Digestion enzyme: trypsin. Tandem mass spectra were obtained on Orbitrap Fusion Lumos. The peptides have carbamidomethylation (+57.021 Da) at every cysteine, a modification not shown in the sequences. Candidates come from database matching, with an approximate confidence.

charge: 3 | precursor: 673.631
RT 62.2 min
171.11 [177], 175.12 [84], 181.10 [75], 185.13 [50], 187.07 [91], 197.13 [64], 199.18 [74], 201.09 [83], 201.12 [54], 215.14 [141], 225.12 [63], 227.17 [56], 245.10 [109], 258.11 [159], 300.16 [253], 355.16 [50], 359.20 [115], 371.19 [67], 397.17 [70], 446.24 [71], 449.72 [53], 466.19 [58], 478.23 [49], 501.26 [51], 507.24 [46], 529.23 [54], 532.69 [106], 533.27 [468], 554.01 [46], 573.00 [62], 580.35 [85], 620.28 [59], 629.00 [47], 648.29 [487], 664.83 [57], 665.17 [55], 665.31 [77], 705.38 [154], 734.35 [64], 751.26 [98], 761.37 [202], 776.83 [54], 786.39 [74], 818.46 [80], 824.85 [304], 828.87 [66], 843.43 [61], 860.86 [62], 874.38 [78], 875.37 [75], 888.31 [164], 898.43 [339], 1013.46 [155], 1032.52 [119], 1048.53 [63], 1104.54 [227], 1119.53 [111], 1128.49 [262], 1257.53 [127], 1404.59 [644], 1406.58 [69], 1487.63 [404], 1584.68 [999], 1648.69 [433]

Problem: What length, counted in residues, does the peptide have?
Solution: Residue count: 18.

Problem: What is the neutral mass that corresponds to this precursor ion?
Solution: Subtract 1.00728 from the m/z and multiply the result by 3: 2017.871 Da.

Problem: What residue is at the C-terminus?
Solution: R (arginine).

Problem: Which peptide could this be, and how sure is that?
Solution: LGEAPM(+15.99)FEDDHLDSSPSR
Match confidence: 99%

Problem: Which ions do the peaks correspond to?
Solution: b(2) at 171.11; y(1) at 175.12; int GE at 187.07; int EA at 201.09; int PM(+15.99) at 245.10; int GEA at 258.11; b(3) at 300.16; int GEAP at 355.16; y(3) at 359.20; b(4) at 371.19; y(4) at 446.24; y(8)²⁺ at 449.72; y(9)²⁺ at 507.24; y(5) at 533.27; y(6) at 648.29; int PM(+15.99)FEDD at 751.26; y(7) at 761.37; y(14)²⁺ at 824.85; y(8) at 898.43; y(9) at 1013.46; y(10) at 1128.49; y(11) at 1257.53; y(12) at 1404.59; y(13)-CH4SO at 1487.63; y(14)-CH4SO at 1584.68; y(14) at 1648.69

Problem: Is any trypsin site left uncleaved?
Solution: No.

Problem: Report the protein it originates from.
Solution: Uncharacterized protein (g.31471, A0A1B6F3T3, Cuerna arida), residues 208 to 225.

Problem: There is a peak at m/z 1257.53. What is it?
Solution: m/z 1257.53 is identified as y(11), representing the last 11 residues (EDDHLDSSPSR), charge 1+.